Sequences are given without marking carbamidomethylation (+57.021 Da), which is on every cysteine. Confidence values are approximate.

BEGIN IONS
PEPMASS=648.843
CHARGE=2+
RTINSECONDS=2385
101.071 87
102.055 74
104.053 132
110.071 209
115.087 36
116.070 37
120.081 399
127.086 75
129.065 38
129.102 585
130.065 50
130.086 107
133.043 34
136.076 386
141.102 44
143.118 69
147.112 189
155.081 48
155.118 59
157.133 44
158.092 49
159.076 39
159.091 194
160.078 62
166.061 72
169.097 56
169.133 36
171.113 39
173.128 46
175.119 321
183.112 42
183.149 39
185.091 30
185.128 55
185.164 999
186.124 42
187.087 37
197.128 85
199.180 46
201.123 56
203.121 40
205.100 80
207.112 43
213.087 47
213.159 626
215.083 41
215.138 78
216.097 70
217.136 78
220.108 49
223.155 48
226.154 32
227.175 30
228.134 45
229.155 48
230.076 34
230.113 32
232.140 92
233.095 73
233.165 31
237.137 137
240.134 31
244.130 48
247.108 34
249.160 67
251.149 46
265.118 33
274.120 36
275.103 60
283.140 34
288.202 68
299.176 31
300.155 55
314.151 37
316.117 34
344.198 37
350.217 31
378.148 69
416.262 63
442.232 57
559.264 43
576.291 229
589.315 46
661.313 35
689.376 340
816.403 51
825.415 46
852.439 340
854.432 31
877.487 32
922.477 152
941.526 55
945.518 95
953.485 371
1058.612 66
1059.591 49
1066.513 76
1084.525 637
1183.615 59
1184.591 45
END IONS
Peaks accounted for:
175.12	y1
288.20	y2
416.26	y3
576.29	y4
689.38	y5
852.44	y6
953.49	y7
1084.53	y8
213.16	b2
344.20	b3
158.09	y1-NH3
559.26	y4-NH3
1066.51	y8-H2O
185.16	a2
205.10	internal-MT-CO
215.08	internal-MT-H2O
233.10	internal-MT
247.11	internal-TY-H2O
265.12	internal-TY
274.12	internal-LC
101.07	immonium Q
104.05	immonium M
133.04	immonium C(cam)
136.08	immonium Y
Candidate: IVMTYLCQIR (0.99)
Modifications: only the fixed ones; Monoisotopic mass: 1295.6730 Da; Intensity explained: 49%; Bond coverage: 8 of 9; Source protein: EH domain-binding protein 1-like protein 1 (EHBP1L1, Q8N3D4); Precursor neutral mass: 1295.671 Da

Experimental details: The sample analysed here came from Homo sapiens. Sample details: run type: fraction series; strain: HCCLM3; material: cells; health: hepatocellular carcinoma; method: Q Exactive, data-dependent LC-MS/MS. The peptide ions were fragmented by HCD.